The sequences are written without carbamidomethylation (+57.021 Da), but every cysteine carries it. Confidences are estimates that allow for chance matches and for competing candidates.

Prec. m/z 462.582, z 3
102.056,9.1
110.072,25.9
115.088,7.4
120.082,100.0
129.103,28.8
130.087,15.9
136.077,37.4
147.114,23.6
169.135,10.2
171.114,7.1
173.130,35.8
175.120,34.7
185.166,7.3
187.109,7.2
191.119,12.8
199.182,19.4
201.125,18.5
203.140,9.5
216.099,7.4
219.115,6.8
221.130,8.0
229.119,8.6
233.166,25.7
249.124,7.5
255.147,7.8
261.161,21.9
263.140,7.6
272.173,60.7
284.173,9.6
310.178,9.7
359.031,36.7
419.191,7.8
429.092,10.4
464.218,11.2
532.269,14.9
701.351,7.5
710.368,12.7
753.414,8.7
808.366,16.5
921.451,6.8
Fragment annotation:
* 120.082 = imm F
* 129.103 = y1-18
* 110.072 = imm H
* 147.114 = y1
* 130.087 = y1-17
* 284.173 = y2
* 753.414 = y7
* 171.114 = b2
First choice: IGDVTFGPMLAHK
Confidence in the match: low, 55%

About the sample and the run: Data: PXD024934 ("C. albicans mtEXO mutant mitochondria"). organism=Candida albicans. Experimental condition: material: isolated mitochondria; extract: FASP trypsin digest. The enzyme used for digestion was trypsin. Fragmentation was carried out by HCD, with LTQ Orbitrap Elite as the instrument.